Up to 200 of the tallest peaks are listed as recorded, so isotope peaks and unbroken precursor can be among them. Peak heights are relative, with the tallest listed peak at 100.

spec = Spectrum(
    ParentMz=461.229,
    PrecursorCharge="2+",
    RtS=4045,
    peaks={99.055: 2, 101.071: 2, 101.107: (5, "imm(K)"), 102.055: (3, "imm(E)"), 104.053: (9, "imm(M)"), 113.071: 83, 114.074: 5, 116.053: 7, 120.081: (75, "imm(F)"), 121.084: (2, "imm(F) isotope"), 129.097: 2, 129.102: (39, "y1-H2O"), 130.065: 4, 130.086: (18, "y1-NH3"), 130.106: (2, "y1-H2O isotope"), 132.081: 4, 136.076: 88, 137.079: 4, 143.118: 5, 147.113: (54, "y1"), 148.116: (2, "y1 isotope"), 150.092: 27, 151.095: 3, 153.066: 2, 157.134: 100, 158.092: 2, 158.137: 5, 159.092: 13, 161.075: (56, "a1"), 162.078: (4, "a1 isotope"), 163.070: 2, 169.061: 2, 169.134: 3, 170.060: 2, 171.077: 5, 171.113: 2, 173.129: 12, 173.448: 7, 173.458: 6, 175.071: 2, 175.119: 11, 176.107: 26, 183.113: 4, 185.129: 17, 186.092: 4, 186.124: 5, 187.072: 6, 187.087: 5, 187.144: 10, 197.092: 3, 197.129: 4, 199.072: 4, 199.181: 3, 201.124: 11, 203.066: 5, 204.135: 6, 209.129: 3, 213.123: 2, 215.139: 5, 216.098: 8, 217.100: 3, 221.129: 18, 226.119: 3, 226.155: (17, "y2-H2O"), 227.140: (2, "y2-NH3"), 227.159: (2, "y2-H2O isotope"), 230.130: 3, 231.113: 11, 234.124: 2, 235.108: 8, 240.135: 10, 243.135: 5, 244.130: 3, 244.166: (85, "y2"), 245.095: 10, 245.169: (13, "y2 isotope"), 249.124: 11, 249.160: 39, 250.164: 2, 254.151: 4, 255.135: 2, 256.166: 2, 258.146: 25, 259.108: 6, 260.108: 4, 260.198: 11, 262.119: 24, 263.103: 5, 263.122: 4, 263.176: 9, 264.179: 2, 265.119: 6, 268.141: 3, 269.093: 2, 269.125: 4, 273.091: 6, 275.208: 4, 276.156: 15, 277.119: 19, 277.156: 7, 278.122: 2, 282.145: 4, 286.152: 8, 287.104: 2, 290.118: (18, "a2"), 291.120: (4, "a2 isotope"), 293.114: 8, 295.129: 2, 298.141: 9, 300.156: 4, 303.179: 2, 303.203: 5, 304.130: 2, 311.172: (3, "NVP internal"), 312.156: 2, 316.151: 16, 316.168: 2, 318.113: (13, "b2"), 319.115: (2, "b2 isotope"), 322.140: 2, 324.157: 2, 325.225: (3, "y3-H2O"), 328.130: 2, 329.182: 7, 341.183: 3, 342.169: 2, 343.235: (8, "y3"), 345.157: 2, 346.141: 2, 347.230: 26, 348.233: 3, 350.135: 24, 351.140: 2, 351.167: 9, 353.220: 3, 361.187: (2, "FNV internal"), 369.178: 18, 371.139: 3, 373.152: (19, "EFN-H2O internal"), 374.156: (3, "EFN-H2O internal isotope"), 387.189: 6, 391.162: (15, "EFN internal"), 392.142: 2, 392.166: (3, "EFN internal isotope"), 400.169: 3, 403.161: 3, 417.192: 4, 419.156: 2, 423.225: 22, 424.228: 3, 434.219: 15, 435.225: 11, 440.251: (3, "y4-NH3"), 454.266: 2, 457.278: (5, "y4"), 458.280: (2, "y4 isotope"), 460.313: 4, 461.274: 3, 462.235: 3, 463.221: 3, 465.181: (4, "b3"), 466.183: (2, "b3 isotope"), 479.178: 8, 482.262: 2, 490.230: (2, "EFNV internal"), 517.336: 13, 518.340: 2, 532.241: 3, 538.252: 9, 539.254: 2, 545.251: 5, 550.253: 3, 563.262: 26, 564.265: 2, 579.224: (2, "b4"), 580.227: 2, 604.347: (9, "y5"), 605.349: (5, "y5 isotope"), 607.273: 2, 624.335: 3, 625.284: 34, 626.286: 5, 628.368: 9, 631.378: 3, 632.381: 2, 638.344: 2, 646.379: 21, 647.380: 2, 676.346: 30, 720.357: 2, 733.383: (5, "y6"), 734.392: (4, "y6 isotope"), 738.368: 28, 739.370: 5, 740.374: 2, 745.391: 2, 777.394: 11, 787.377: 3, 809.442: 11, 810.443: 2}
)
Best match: (+57.02)-MEFNVPK 90%
Chemical formula: C41H64N10O12S
Explained intensity: 28%
Backbone bonds with an ion: 6 of 6
Protein's organism: Fusobacterium nucleatum
Precursor neutral mass: 920.443 Da
Order not shown by the fragments: none

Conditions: The material is from Fusobacterium nucleatum subsp. nucleatum ATCC 23726. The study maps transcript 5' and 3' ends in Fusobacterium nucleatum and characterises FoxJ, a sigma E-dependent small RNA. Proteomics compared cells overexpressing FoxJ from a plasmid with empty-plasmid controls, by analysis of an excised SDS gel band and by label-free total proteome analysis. The sample: strain: ATCC 23726; material: cells; genome: NZ_CP028109.1. Peptides were produced with trypsin as the protease. Instrument: Orbitrap Fusion (fragmentation by HCD).